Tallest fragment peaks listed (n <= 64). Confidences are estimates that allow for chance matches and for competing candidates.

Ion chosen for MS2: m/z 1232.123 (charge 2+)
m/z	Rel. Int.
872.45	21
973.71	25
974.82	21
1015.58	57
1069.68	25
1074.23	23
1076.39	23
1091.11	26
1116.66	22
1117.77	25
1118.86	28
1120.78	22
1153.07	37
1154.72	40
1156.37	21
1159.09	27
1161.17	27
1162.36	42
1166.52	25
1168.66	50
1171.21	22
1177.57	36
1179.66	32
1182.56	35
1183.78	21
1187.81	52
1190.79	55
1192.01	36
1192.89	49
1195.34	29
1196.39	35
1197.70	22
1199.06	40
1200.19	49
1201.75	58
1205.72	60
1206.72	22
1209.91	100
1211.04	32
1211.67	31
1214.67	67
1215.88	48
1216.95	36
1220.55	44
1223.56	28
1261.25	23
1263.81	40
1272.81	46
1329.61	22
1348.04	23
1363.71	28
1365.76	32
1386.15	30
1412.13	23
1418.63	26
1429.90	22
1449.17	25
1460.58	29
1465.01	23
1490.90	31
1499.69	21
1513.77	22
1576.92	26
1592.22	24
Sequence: VDQGFLGAVISLFTPTTDPEAER
Probability: 60%
Neutral mass: 2462.231 Da
Fragment ions: 1015.58 (y_9), 1069.68 (b_11-H2O), 1116.66 (y_10), 1263.81 (y_11), 1576.92 (y_14)

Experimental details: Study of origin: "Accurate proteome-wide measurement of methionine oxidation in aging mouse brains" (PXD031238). Taxonomy: Mus musculus. The sample: strain: C57BL/6; material: brain cortex. Proteolysis: trypsin. Acquired on Orbitrap Fusion Lumos with CID. Low-resolution MS/MS; allow 0.5 m/z on fragment masses.